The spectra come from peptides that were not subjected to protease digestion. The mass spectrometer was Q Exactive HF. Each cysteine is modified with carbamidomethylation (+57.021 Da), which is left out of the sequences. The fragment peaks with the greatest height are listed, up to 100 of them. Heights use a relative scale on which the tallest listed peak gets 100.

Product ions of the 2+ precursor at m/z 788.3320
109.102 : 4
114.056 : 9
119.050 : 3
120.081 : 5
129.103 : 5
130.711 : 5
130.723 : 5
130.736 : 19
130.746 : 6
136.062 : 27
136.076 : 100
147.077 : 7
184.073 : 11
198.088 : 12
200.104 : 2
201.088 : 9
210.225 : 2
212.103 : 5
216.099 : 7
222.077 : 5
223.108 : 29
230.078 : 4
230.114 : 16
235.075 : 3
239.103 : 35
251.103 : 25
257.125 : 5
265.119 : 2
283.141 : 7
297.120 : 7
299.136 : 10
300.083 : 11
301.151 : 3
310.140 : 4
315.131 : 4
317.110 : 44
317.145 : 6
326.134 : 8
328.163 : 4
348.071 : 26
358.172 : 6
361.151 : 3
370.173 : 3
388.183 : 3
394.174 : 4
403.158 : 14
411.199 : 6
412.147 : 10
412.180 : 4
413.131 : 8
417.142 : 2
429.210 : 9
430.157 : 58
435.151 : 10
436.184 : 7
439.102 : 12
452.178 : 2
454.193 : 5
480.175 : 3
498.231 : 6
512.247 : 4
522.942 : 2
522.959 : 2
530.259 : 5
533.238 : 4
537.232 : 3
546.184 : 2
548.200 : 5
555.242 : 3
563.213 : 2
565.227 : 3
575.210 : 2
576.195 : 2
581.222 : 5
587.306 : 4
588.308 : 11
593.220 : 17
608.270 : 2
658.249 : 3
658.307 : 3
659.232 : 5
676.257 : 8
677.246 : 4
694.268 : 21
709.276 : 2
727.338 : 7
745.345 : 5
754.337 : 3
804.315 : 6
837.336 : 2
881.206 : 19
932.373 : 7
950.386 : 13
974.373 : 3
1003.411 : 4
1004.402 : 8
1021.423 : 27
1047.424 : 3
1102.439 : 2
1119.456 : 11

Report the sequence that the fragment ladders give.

The neutral mass is 1574.649 Da for the 2+ precursor at m/z 788.3320.

Start at 19.018 (water plus a proton) and follow the y series from the C-terminus:
y2 239.103: +220.085 = a gap consistent with G + Y
y3 326.134: +87.031 = S
y4 454.193: +128.059 = Q
y5 555.242: +101.049 = T
y7 754.337: +199.095 = a gap consistent with A + Q
From the last y ion to the intact peptide (MH+): 821.32 = a gap that this step does not resolve

b ladder as read from the N-terminus, with a proton (1.007) as the base:
b1 114.056: +113.049 = A with the terminal +42.01
b2 201.088: +87.032 = S
b3 315.131: +114.043 = N
b4 430.157: +115.026 = D
b5 593.220: +163.063 = Y
b6 694.268: +101.048 = T
b8 950.386: +256.118 = perhaps Q + Q
b9 1021.423: +71.037 = A

Joining the ladders at b 694.268 and y 754.337: 128.06 = Q
Joining the ladders at b 950.386 and y 754.337: 128.06 = Q

That gives (+42.01)-ASNDYTQQATQS{220.085}; these steps do not settle the rest.

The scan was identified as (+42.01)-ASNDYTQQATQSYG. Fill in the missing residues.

YG accounts for the 220.085 gap (calc. 220.085).
Its calculated mass is 1574.648 Da, and the precursor gives 1574.649.

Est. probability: 99%
What each peak is: 136.076 is Imm-Y; 430.157 is b(4); 317.110 is int(SND); 239.103 is y(2); 223.108 is int(SY-CO); 1021.423 is b(9); 251.103 is int(SY); 694.268 is b(6); 593.220 is b(5); 230.114 is int(TQ); 950.386 is b(8); 198.088 is int(QS-H2O); 299.136 is int(TQS-H2O); 412.147 is b(4)-H2O; 429.210 is int(TQQA); 201.088 is b(2); 114.056 is b(1); 413.131 is b(4)-NH3; 326.134 is y(3); 676.257 is b(6)-H2O; 1004.402 is b(9)-NH3; 297.120 is b(3)-H2O; 216.099 is int(QS); 283.141 is int(QAT-H2O); 436.184 is y(4)-H2O; 932.373 is b(8)-H2O; 804.315 is b(7)-H2O; 317.145 is int(TQS); 358.172 is int(TQQ); 212.103 is int(TQ-H2O); 257.125 is int(QQ); 454.193 is y(4); 315.131 is b(3); 677.246 is b(6)-NH3; 230.078 is int(ND); 328.163 is int(QQA); 1003.411 is b(9)-H2O; 301.151 is int(QAT); 754.337 is y(7); 555.242 is y(5); 565.227 is a(5); 537.232 is y(5)-H2O; 388.183 is int(ATQS); 480.175 is int(SNDY); 200.104 is int(QA); 575.210 is b(5)-H2O; 576.195 is b(5)-NH3; 608.270 is y(6)-H2O; 265.119 is int(YT)